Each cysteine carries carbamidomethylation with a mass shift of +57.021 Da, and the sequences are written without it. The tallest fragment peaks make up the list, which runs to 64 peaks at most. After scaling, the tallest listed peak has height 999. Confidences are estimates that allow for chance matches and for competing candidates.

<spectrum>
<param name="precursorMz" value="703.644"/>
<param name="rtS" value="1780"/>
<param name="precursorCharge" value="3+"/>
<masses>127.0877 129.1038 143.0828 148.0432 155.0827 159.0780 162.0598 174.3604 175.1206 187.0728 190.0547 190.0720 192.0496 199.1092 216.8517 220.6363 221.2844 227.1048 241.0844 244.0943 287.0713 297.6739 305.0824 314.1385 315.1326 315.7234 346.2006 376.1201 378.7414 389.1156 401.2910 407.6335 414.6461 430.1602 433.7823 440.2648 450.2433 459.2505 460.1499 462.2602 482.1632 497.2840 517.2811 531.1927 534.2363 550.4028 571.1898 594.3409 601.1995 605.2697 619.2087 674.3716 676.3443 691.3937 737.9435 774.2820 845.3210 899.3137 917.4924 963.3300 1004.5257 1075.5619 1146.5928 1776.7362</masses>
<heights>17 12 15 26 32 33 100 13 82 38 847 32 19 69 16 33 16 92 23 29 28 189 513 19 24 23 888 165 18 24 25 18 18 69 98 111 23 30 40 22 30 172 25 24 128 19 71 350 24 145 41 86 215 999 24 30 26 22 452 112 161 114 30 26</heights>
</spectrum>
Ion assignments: [(127.0877, "internal-PG-28"), (143.0828, "internal-AA"), (155.0827, "internal-PG"), (159.0780, "internal-AS"), (175.1206, "y1"), (187.0728, "internal-DA"), (199.1092, "internal-PE-28"), (220.6363, "y4^2"), (227.1048, "internal-PE"), (244.0943, "internal-QD"), (297.6739, "y6^2"), (314.1385, "internal-SPE"), (315.1326, "internal-DAQ"), (346.2006, "y7^2"), (430.1602, "internal-DAQD"), (440.2648, "y4"), (450.2433, "y9-18^2"), (459.2505, "y9^2"), (497.2840, "y5"), (517.2811, "internal-PPGPPA"), (594.3409, "y6"), (674.3716, "y7-17"), (691.3937, "y7"), (917.4924, "y9"), (963.3300, "b8"), (1004.5257, "y10"), (1075.5619, "y11"), (1146.5928, "y12")]
What it could be:
1) (carb)-MDAQDCQAAASPEPPGPPAR (90%)
Mods: carbamylation on the N-terminus; Matched intensity: 60%; Protein: Protein ABHD12B (ABHD12B, Q7Z5M8); Residues: 1-20; Neutral mass: 2107.910 Da; Order not shown by the fragments: M1-A8, P12-E13, P17-A19

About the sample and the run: The specimen is from Homo sapiens. Proteins were digested with trypsin. Fragmented by HCD.